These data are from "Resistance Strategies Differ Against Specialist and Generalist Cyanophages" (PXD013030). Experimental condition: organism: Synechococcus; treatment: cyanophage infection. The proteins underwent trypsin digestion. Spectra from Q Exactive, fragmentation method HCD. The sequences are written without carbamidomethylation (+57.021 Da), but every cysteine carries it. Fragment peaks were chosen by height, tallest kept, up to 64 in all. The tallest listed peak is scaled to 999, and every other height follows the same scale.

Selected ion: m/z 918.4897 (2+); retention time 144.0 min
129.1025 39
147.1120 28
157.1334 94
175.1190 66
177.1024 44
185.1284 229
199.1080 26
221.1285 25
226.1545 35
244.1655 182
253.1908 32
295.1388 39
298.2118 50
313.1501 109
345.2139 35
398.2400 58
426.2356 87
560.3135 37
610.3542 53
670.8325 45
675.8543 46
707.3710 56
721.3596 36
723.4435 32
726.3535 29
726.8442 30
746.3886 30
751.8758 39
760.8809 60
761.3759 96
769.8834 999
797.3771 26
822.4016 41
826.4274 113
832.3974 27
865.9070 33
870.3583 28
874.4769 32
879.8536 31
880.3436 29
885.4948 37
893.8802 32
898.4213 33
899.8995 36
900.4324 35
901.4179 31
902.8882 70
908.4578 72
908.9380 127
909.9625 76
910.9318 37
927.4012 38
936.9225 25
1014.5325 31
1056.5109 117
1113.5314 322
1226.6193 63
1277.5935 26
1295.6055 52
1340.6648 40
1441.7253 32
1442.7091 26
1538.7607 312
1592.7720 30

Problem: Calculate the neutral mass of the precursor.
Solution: Applying (m/z − 1.00728) × 2 yields 1834.965 Da.

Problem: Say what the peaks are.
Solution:
y1: 147.1120
y2: 244.1655
y3: 345.2139
y6: 707.3710
y7: 822.4016
y9: 1056.5109
y10: 1113.5314
y11: 1226.6193
y12: 1340.6648
y12++: 670.8325
y13: 1441.7253
y13++: 721.3596
y14: 1538.7607
y14++: 769.8834
y15++: 826.4274
b2: 185.1284
b3: 298.2118
b6: 610.3542
b7: 723.4435
b14++: 746.3886
y1-H2O: 129.1025
y2-H2O: 226.1545
y14-H2O++: 760.8809
y14-NH3++: 761.3759
a2: 157.1334
p-NH3++: 909.9625
int. PT: 199.1080
int. PTN-H2O: 295.1388
int. PTN: 313.1501
int. IPTN: 426.2356

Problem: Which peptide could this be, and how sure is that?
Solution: ALIPTNIGPHDFQSTPK [99%]

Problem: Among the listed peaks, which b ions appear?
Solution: b2, b3, b6, b7 and b14.

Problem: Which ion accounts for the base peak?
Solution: m/z 769.8834 is labelled y14++, which refers to the last 14 residues (PTNIGPHDFQSTPK), charge 2+.

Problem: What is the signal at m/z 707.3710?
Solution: What appears at m/z 707.3710 is y6, namely the last 6 residues (FQSTPK), charge 1+.

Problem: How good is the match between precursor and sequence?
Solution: The calculated m/z comes out at 918.4862, for an error of +3.9 ppm.